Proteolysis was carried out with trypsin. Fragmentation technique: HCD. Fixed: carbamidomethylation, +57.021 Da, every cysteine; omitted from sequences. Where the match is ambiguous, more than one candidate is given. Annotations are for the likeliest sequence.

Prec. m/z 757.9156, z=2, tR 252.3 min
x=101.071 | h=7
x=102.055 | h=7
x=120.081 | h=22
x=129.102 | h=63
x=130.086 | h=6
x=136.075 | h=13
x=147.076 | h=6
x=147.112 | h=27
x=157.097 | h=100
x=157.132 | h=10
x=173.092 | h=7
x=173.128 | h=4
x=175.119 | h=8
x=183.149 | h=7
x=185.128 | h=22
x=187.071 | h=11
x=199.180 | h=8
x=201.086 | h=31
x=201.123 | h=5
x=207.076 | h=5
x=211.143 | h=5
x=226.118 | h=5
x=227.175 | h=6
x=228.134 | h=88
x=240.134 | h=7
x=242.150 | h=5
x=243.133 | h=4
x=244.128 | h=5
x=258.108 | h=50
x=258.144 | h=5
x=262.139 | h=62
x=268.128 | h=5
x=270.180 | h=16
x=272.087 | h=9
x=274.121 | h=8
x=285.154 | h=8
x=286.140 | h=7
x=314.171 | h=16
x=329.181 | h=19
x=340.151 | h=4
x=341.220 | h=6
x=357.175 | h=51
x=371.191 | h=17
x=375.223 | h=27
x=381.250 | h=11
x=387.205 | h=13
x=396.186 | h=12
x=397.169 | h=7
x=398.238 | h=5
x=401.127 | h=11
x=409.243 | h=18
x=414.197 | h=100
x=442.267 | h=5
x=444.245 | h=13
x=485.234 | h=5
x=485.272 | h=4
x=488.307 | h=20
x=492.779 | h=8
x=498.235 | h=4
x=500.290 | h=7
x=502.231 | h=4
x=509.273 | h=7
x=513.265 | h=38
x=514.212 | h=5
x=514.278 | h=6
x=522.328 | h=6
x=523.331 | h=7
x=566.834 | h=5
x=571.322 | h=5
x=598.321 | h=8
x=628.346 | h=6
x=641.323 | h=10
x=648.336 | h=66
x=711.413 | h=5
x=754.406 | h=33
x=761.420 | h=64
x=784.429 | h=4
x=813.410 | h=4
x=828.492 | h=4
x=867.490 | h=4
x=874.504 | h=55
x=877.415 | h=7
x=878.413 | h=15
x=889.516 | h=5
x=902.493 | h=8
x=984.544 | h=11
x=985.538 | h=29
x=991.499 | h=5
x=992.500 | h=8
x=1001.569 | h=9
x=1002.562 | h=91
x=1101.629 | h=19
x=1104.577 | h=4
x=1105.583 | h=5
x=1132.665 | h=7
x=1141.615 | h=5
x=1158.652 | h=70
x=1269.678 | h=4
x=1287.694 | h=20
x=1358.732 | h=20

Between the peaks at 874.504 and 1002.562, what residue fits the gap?
The peaks are 128.058 apart, matching glutamine (Q) with residue mass 128.059.

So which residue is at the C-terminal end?
K, lysine.

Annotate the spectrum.
147.11 = y1; 262.14 = y2; 375.22 = y3; 488.31 = y4; 648.34 = y5; 761.42 = y6; 874.50 = y7; 1002.56 = y8; 1101.63 = y9; 1158.65 = y10; 1287.69 = y11; 1358.73 = y12; 157.10 = b1; 228.13 = b2; 357.18 = b3; 414.20 = b4; 513.27 = b5; 641.32 = b6; 754.41 = b7; 867.49 = b8; 130.09 = y1-17; 244.13 = y2-18; 984.54 = y8-18; 985.54 = y8-17; 492.78 = y8-18^2; 1141.62 = y10-17; 1269.68 = y11-18; 396.19 = b4-18; 129.10 = a1; 329.18 = a3; 485.27 = a5; 173.09 = internal AE-28; 187.07 = internal EG; 199.18 = internal LL-28; 201.09 = internal AE; 227.18 = internal LL; 242.15 = internal QL; 258.11 = internal AEG; 268.13 = internal EGV-18; 274.12 = internal LC; 285.15 = internal GVQ; 286.14 = internal EGV; 341.22 = internal VQL; 387.21 = internal LLC; 398.24 = internal GVQL; 500.29 = internal LLCL; 502.23 = internal CLID; 101.07 = Imm-Q; 102.06 = Imm-E

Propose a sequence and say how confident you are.
1. [+43.0058]-LAEGVQLLCLIDK, probability 99%

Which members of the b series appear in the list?
b1, b2, b3, b4, b5, b6, b7 and b8.

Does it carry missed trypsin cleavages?
Zero.

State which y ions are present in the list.
y1, y2, y3, y4, y5, y6, y7, y8, y9, y10, y11 and y12.